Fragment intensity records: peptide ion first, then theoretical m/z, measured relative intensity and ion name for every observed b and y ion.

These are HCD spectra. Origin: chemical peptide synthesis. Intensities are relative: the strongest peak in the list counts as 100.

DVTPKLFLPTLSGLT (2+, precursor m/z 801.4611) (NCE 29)
120.066;17.30% y1+
215.103;100.00% b2+
233.150;48.54% y2+
290.171;8.69% y3+
316.150;75.20% b3+
377.203;22.22% y4+
401.229;0.64% b7++
413.203;1.00% b4+
457.771;9.33% b8++
490.287;11.53% y5+
506.297;19.23% b9++
556.821;30.32% b10++
591.335;3.88% y6+
595.363;3.09% y11++
613.363;8.04% b11++
643.890;8.03% y12++
654.382;17.71% b6+
656.879;8.33% b12++
685.390;10.52% b13++
688.388;44.07% y7+
694.413;0.84% y13++
741.932;1.43% b14++
801.451;33.57% b7+
801.472;33.57% y8+
914.535;85.89% b8+
948.540;0.64% y9+
1112.635;35.62% b10+
1189.719;0.79% y11+
1225.719;10.31% b11+
1286.772;6.94% y12+
1312.751;3.59% b12+
1369.773;7.56% b13+

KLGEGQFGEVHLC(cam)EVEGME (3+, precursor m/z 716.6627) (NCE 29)
148.060;100.00% y1+
242.186;5.11% b2+
279.101;10.64% y2+
299.208;3.77% b3+
336.122;4.61% y3+
428.250;4.32% b4+
465.165;2.68% y4+
591.799;8.59% b11++
613.330;3.02% b6+
648.341;7.29% b12++
728.356;10.83% b13++
792.877;34.81% b14++
817.420;19.29% b8+
842.412;28.71% b15++
906.933;14.00% b16++
935.444;48.83% b17++
946.463;6.16% b9+
1000.964;6.14% b18++
1045.531;4.59% b10+

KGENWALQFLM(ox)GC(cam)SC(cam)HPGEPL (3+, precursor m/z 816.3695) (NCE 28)
132.102;4.86% y1+
229.155;100.00% y2+
343.666;12.04% b6++
400.208;7.99% b7++
464.238;4.97% b8++
512.271;22.62% y5+
537.772;12.73% b9++
649.330;7.84% y6+
686.326;25.68% b6+
696.342;6.20% b12++
799.410;31.57% b7+
809.361;5.06% y7+
896.393;12.27% y8+
927.468;42.46% b8+
1045.456;3.78% b18++
1074.537;37.48% b9+
1109.977;16.96% b19++
1113.445;39.18% y10+
1187.621;18.02% b10+
1260.481;26.15% y11+
1334.656;3.88% b11+

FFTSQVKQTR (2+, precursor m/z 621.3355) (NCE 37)
175.119;41.72% y1+
276.167;12.88% y2+
295.144;32.01% b2+
396.192;9.16% b3+
404.225;25.71% y3+
423.743;17.97% y7++
474.267;22.02% y8++
532.320;42.55% y4+
547.801;9.59% y9++
631.389;46.66% y5+
759.447;28.66% y6+
846.479;60.11% y7+
947.527;100.00% y8+
1094.595;10.51% y9+

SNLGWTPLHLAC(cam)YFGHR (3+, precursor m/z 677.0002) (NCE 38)
175.119;20.80% y1+
202.082;100.00% b2+
312.178;5.32% y2+
315.166;6.51% b3+
369.199;9.11% y3+
372.188;2.56% b4+
420.185;0.50% y6++
512.245;1.63% y8++
516.268;10.10% y4+
558.267;0.54% b5+
580.775;29.74% y9++
637.317;4.10% y10++
679.331;10.23% y5+
685.843;16.21% y11++
736.367;4.38% y12++
829.406;0.60% y13++
839.362;20.70% y6+
857.917;2.51% y14++
910.399;59.42% y7+
914.459;1.43% y15++
1023.483;47.22% y8+
1160.542;21.41% y9+
1273.626;7.23% y10+
1370.679;18.73% y11+
1471.726;1.56% y12+

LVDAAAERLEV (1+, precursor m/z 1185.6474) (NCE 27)
328.187;2.43% b3+
470.261;3.07% b5+
516.314;15.17% y4+
541.298;2.51% b6+
670.341;3.63% b7+
787.431;2.62% y7+
826.442;12.66% b8+
858.468;100.00% y8+
939.526;4.49% b9+
973.495;3.83% y9+
1068.568;18.59% b10+

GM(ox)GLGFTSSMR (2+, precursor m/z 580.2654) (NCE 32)
175.119;42.58% y1+
205.064;29.20% b2+
262.086;44.73% b3+
375.170;5.86% b4+
393.184;4.82% y7++
393.191;4.82% y3+
480.223;16.16% y4+
581.271;36.50% y5+
728.340;24.62% y6+
767.339;3.94% b8+
785.361;100.00% y7+
898.445;14.70% y8+
955.467;67.48% y9+

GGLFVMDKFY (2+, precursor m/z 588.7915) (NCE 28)
115.050;1.14% b2+
182.081;43.53% y1+
228.134;68.07% b3+
329.150;14.43% y2+
401.694;1.45% y6++
424.720;0.65% b8++
457.245;16.78% y3+
474.271;19.03% b5+
475.228;9.35% y7++
498.255;0.55% b9++
531.770;1.59% y8++
560.281;1.81% y9++
572.271;27.42% y4+
605.312;7.15% b6+
703.312;100.00% y5+
720.339;5.74% b7+
802.380;81.10% y6+
848.433;10.20% b8+
949.449;45.29% y7+
995.502;38.16% b9+
1062.533;0.76% y8+

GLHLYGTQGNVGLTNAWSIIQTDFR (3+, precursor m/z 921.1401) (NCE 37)
171.113;3.57% b2+
175.119;12.74% y1+
308.172;53.61% b3+
322.187;100.00% y2+
421.256;24.10% b4+
435.727;1.15% b8++
437.214;6.62% y3+
464.238;1.91% b9++
538.262;14.27% y4+
570.793;3.94% b11++
584.319;15.39% b5+
599.304;2.71% b12++
641.341;7.51% b6+
655.846;0.79% b13++
666.321;27.51% y5+
706.370;1.23% b14++
726.367;1.07% y12++
742.388;6.80% b7+
763.392;1.50% b15++
779.405;43.92% y6+
798.910;1.77% b16++
811.420;0.85% y14++
870.447;7.61% b8+
892.489;23.99% y7+
927.468;6.96% b9+
979.521;65.43% y8+
1041.511;15.38% b10+
1048.550;1.03% b20++
1112.579;1.96% b21++
1140.580;10.13% b11+
1165.600;41.36% y9+
1197.601;10.53% b12+
1236.637;12.54% y10+
1310.685;4.10% b13+
1350.680;10.05% y11+
1352.696;1.99% y24++
1411.733;1.29% b14+
1451.728;9.66% y12+
1525.776;0.86% b15+
1564.812;1.34% y13+
1596.813;1.06% b16+
1621.833;4.41% y14+

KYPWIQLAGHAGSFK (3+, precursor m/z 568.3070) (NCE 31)
147.113;24.17% y1+
292.166;20.08% b2+
323.669;4.76% y6++
352.180;3.72% y7++
438.235;14.81% y4+
509.272;26.07% y5+
575.298;6.90% b4+
646.331;21.57% y6+
657.851;14.45% y12++
688.382;100.00% b5+
703.352;43.51% y7+
706.378;71.05% y13++
774.389;53.93% y8+
787.909;5.64% y14++
816.440;13.01% b6+
887.473;38.00% y9+
1015.532;29.46% y10+
1128.616;28.51% y11+